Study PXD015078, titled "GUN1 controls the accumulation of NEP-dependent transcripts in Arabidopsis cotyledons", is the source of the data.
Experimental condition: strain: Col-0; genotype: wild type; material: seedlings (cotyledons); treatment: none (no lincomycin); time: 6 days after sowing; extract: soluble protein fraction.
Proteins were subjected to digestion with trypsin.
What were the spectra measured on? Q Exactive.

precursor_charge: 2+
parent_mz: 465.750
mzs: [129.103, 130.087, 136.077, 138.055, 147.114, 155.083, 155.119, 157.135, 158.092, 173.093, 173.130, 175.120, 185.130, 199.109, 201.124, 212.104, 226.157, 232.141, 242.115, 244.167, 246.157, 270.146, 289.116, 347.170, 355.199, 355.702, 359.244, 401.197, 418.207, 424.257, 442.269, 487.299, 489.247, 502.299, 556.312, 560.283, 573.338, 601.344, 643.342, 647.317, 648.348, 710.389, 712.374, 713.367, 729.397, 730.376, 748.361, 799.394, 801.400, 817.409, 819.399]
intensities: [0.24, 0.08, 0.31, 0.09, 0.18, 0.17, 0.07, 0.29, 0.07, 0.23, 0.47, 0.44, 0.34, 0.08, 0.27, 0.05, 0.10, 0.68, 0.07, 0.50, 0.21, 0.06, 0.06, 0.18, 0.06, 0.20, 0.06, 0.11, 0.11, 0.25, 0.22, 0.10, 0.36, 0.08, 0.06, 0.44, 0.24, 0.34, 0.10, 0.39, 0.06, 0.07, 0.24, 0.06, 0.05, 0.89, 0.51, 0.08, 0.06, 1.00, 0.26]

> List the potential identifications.
  LSSSNPTPK: 99%

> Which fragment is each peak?
129.103 y1-H2O; 130.087 y1-NH3; 147.114 y1; 173.130 a2; 201.124 b2; 226.157 y2-H2O; 244.167 y2; 270.146 b3-H2O; 289.116 int(SSN); 424.257 y4-H2O; 442.269 y4; 556.312 y5; 643.342 y6; 730.376 y7; 799.394 y8-H2O; 817.409 y8

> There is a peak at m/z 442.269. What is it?
The m/z 442.269 peak is y4, meaning the last 4 residues (PTPK), charge 1+.

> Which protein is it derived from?
KDEL-tailed cysteine endopeptidase CEP2 (CEP2, Q9STL4), residues 345 to 353; it is shared, with other genes numbering 1.

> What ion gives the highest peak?
That's y8 at m/z 817.409, in other words the last 8 residues (SSSNPTPK), charge 1+.